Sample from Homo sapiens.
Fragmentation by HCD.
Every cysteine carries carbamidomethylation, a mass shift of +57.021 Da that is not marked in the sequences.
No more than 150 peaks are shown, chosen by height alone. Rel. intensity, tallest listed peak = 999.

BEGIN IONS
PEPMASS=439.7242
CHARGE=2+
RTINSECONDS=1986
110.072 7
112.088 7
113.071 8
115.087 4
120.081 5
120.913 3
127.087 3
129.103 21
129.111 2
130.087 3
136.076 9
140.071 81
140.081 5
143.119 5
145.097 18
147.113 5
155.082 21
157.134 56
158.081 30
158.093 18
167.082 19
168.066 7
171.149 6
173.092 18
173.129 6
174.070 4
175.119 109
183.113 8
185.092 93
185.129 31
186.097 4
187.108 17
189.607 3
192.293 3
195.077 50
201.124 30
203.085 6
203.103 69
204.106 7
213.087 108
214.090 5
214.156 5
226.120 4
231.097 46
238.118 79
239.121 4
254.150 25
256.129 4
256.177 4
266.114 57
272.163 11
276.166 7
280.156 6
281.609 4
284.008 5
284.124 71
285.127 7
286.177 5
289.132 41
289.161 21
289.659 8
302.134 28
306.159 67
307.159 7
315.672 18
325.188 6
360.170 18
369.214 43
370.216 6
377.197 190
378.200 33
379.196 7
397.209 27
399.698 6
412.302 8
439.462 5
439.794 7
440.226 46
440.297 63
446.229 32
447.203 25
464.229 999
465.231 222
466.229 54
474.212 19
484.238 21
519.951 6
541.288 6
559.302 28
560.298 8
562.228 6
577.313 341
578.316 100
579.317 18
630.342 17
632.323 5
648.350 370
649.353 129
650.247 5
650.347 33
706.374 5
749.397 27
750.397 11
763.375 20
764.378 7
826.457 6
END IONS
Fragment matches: 175.119 (y1 +R) | 306.159 (y2 +M) | 377.197 (y3 +A) | 464.229 (y4 +S) | 577.313 (y5 +L) | 289.161 (y5^2+) | 648.350 (y6 +A) | 749.397 (y7 +T) | 231.097 (b2 +ET) | 302.134 (b3 +A) | 158.093 (y1-NH3) | 289.132 (y2-NH3) | 360.170 (y3-NH3) | 447.203 (y4-NH3) | 559.302 (y5-H2O) | 280.156 (y5-H2O^2+) | 630.342 (y6-H2O) | 315.672 (y6-H2O^2+) | 213.087 (b2-H2O) | 284.124 (b3-H2O) | 397.209 (b4-H2O) | 484.238 (b5-H2O) | 203.103 (a2) | 145.097 (internal TA-CO) | 155.082 (internal TA-H2O) | 157.134 (internal AL-CO) | 173.092 (internal TA) | 173.129 (internal LS-CO) | 183.113 (internal LS-H2O) | 185.129 (internal AL) | 201.124 (internal LS) | 203.085 (internal AM) | 254.150 (internal ALS-H2O) | 272.163 (internal ALS) | 286.177 (internal TAL) | 112.088 (immonium R-NH3) | 204.106 (a2 M+1) | 214.090 (b2-H2O M+1) | 285.127 (b3-H2O M+1) | 378.200 (y3 M+1) | 465.231 (y4 M+1) | 578.316 (y5 M+1) | 579.317 (y5 M+2) | 649.353 (y6 M+1) | 750.397 (y7 M+1)
Suggested sequence: ETALSAMR - high
Modified residues: none | Calculated mass: 877.4328 Da | Mass error: +1.2 ppm | Bond coverage: 7 of 7 | Neutral mass: 877.434 Da | Stretches of unproven order: none